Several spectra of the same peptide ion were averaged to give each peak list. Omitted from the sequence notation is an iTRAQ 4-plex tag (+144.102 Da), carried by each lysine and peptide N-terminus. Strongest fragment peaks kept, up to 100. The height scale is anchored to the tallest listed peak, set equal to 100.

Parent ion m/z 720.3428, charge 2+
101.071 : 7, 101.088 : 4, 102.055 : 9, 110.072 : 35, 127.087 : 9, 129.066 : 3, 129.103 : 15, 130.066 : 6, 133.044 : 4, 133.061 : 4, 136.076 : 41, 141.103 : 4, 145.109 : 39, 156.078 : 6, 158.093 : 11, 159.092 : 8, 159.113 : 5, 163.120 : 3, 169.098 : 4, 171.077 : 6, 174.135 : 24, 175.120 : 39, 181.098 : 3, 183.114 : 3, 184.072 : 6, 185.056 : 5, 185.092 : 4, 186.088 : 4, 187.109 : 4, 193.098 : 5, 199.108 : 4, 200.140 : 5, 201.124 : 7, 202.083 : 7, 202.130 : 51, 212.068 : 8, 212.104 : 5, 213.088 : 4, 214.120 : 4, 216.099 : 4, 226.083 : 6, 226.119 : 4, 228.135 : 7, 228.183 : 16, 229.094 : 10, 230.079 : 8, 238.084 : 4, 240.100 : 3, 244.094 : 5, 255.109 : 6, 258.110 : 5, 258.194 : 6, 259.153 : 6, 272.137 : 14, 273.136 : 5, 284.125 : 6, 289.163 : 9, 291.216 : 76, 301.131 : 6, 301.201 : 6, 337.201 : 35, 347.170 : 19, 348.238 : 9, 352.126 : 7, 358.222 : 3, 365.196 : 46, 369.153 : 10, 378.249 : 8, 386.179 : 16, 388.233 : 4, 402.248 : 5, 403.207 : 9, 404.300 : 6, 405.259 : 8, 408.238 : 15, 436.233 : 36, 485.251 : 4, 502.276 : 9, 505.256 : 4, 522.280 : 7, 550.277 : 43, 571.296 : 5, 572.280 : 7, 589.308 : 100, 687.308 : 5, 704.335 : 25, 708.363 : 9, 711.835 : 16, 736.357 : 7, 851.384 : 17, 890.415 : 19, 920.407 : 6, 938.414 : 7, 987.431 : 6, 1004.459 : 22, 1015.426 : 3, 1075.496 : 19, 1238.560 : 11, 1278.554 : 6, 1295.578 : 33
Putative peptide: GYANWDSVNNR
Estimated confidence: very strong
Alternatives: n/a
Modified residues: only the fixed ones; Elemental formula: C59[13C]3H90N19[15N]O20; Monoisotopic mass: 1438.6711 Da; Intensity explained: 62%; Order taken from the database: none
Fragment ions: 589.308 is y5 | 202.130 is b1 | 365.196 is b2 | 550.277 is b4 | 136.076 is immonium Y | 175.120 is y1 | 145.109 is tag ion | 436.233 is b3 | 337.201 is a2 | 704.335 is y6 | 174.135 is a1 | 1004.459 is y8 | 890.415 is y7 | 1075.496 is y9 | 851.384 is b6 | 386.179 is y3-NH3 | 711.835 is parent-NH3^2 | 408.238 is a3 | 272.137 is y2-NH3 | 1238.560 is y10 | 158.093 is y1-NH3 | 229.094 is NN internal | 289.163 is y2 | 403.207 is y3 | 708.363 is a5 | 502.276 is y4 | 159.092 is immonium W | 572.280 is y5-NH3 | 736.357 is b5 | 522.280 is a4 | 938.414 is b7 | 987.431 is y8-NH3 | 920.407 is b7-H2O | 301.131 is NW internal | 159.113 is SV-CO internal | 273.136 is NW-CO internal | 687.308 is y6-NH3 | 571.296 is y5-H2O | 169.098 is SV-H2O internal | 485.251 is y4-NH3 | 187.109 is SV internal | 186.088 is AN internal | 214.120 is VN internal

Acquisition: Taxonomy: Plasmodium falciparum. MS2 fragmentation method: HCD.